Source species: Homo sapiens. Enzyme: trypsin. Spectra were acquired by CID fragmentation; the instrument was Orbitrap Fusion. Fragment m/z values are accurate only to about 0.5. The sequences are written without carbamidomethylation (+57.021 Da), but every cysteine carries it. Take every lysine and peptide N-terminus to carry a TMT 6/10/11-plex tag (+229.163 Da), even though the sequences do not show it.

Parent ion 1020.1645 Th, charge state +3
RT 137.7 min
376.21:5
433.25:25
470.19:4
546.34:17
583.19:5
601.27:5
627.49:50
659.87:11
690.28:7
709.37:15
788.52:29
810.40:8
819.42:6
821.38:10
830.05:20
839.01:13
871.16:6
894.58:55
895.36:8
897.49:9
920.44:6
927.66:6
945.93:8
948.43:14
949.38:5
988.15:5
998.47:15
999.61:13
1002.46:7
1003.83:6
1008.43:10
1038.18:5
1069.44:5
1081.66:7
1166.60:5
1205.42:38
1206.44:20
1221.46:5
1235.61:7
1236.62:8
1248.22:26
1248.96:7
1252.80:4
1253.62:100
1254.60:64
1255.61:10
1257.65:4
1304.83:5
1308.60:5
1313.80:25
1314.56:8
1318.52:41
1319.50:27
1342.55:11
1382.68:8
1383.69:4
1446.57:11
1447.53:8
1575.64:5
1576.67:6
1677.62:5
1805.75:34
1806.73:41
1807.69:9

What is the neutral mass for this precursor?
It comes to 3057.472 Da, via (m/z − 1.00728) × 3.

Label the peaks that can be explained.
| m/z | ion |
|---|---|
| 376.21 | y1 |
| 433.25 | y2 |
| 546.34 | y3 |
| 627.49 | y10(2+) |
| 659.87 | b9(2+) |
| 690.28 | b4 |
| 709.37 | y4 |
| 788.52 | b11(2+) |
| 810.40 | y5 |
| 819.42 | b5 |
| 830.05 | b12-H2O(2+) |
| 839.01 | b12(2+) |
| 871.16 | y14(2+) |
| 894.58 | b13-H2O(2+) |
| 897.49 | y6 |
| 927.66 | y15(2+) |
| 948.43 | b6 |
| 949.38 | b6 13C |
| 998.47 | y7 |
| 1069.44 | y8 |
| 1081.66 | b17(2+) |
| 1166.60 | b19-H2O(2+) |
| 1205.42 | b8 |
| 1206.44 | b8 13C |
| 1235.61 | y10-H2O |
| 1236.62 | y10-NH3 |
| 1248.22 | b20-H2O(2+) |
| 1253.62 | y10 |
| 1254.60 | y10 13C |
| 1313.80 | b21(2+) |
| 1318.52 | b9 |
| 1319.50 | b9 13C |
| 1342.55 | b22(2+) |
| 1382.68 | y11 |
| 1383.69 | y11 13C |
| 1446.57 | b10 |
| 1447.53 | b10 13C |
| 1575.64 | b11 |
| 1576.67 | b11 13C |
| 1805.75 | b13 |
| 1806.73 | b13 13C |

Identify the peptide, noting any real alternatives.
DTEDEEAWIQETEPSATSTYLGK
Conf.: confident
Alternatives: none in contention

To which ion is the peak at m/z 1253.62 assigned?
Assignment for m/z 1253.62: y10, i.e. the last 10 residues (PSATSTYLGK), charge 1+.

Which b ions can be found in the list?
b4, b5, b6, b8, b9, b10, b11, b12, b13, b17, b21 and b22.

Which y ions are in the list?
y1, y2, y3, y4, y5, y6, y7, y8, y10, y11, y14 and y15.

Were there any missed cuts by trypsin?
There are none.